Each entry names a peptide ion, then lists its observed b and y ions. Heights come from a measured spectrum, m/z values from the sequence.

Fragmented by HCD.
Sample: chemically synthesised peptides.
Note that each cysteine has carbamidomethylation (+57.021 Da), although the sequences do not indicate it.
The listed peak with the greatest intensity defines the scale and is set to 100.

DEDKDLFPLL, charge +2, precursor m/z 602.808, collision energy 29
	132.102 / 15 y1
	245.077 / 7 b2
	245.186 / 11 y2
	342.239 / 68 y3
	360.104 / 2 b3
	432.193 / 7 b7++
	480.719 / 17 b8++
	488.199 / 3 b4
	489.307 / 7 y4
	603.226 / 11 b5
	716.310 / 18 b6
	863.378 / 100 b7
	960.540 / 3 y8
	1073.515 / 9 b9

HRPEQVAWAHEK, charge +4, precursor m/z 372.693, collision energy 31
	147.113 / 5 y1
	147.587 / 4 b2++
	207.111 / 12 y3++
	242.629 / 4 y4++
	260.635 / 7 b4++
	276.155 / 12 y2
	294.167 / 10 b2
	324.664 / 100 b5++
	335.507 / 1 b8+++
	335.669 / 2 y5++
	371.188 / 2 y6++
	374.198 / 59 b6++
	404.872 / 1 b10+++
	409.717 / 32 b7++
	413.214 / 31 y3
	447.886 / 2 b11+++
	484.251 / 28 y4
	502.757 / 4 b8++
	520.263 / 10 b4
	538.275 / 7 b9++
	648.321 / 33 b5
	670.331 / 11 y5
	671.326 / 5 b11++
	741.368 / 4 y6
	747.390 / 8 b6
	818.427 / 14 b7

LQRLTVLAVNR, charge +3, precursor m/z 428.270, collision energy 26
	175.119 / 4 y1
	194.619 / 1 y3++
	230.137 / 4 y4++
	242.150 / 1 b2
	286.679 / 11 y5++
	289.162 / 12 y2
	306.695 / 7 b5++
	356.229 / 7 b6++
	388.230 / 43 y3
	398.251 / 3 b3
	412.771 / 2 b7++
	459.267 / 100 y4
	511.335 / 3 b4
	521.330 / 8 y9++
	572.352 / 54 y5
	585.359 / 19 y10++
	612.383 / 25 b5
	671.420 / 7 y6
	711.451 / 54 b6
	824.535 / 6 b7
	895.572 / 2 b8

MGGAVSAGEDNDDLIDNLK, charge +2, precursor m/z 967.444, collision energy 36
	147.113 / 13 y1
	189.069 / 21 b2
	246.091 / 100 b3
	260.197 / 12 y2
	317.128 / 62 b4
	374.240 / 28 y3
	416.196 / 3 b5
	489.267 / 50 y4
	602.351 / 26 y5
	715.435 / 21 y6
	945.489 / 6 y8
	1059.532 / 8 y9
	1174.559 / 6 y10
	1303.601 / 3 y11
	1360.623 / 12 y12
	1431.660 / 8 y13
	1518.692 / 13 y14

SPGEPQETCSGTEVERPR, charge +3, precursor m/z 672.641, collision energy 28
	185.092 / 5 b2
	242.114 / 5 b3
	371.156 / 17 b4
	595.783 / 2 y10++
	646.307 / 5 y11++
	710.828 / 6 y12++
	774.857 / 4 y13++
	823.384 / 100 y14++
	887.905 / 4 y15++
	916.416 / 21 y16++
	964.942 / 1 y17++

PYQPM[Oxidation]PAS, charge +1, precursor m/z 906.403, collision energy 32
	261.123 / 29 b2
	274.140 / 100 y3
	389.182 / 77 b3
	421.175 / 10 y4
	486.235 / 16 b4
	518.228 / 96 y5
	633.270 / 18 b5
	801.360 / 3 b7